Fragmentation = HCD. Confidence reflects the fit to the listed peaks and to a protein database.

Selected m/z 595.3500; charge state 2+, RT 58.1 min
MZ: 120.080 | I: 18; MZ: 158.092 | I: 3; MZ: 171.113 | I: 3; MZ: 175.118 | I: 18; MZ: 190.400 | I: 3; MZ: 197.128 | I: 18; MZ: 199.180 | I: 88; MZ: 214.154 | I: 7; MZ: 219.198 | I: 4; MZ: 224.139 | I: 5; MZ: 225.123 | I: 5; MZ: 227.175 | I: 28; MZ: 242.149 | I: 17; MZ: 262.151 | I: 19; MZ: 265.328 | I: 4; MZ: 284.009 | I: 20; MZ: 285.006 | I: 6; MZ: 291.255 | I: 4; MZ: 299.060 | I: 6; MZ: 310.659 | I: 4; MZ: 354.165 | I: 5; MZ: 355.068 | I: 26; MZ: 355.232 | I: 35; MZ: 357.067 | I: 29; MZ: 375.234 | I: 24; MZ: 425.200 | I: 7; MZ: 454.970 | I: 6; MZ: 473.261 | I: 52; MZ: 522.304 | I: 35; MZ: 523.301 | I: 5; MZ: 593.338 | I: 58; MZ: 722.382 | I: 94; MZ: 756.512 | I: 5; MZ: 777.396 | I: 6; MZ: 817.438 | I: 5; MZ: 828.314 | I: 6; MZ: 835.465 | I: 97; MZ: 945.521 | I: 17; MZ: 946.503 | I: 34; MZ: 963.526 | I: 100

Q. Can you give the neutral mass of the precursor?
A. The value is 1188.685 Da, the product of (m/z − 1.00728) and 2.

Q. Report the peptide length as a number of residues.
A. Number of residues: 10.

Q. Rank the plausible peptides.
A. LIQLEAFLSR
Certainty: high

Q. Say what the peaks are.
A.
120.080 → imm F
158.092 → y1-NH3
175.118 → y1
199.180 → a2
214.154 → IQ-CO internal
227.175 → b2
242.149 → IQ internal
262.151 → y2
355.232 → b3
375.234 → y3
473.261 → y8-H2O(2+)
522.304 → y4
593.338 → y5
722.382 → y6
835.465 → y7
945.521 → y8-H2O
946.503 → y8-NH3
963.526 → y8

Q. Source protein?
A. Protrudin (ZFYVE27, Q5T4F4), residues 153 to 162.

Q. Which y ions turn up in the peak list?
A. y1, y2, y3, y4, y5, y6, y7 and y8.

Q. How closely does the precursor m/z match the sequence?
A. Calculated m/z 595.3506 implies an error of -1.0 ppm.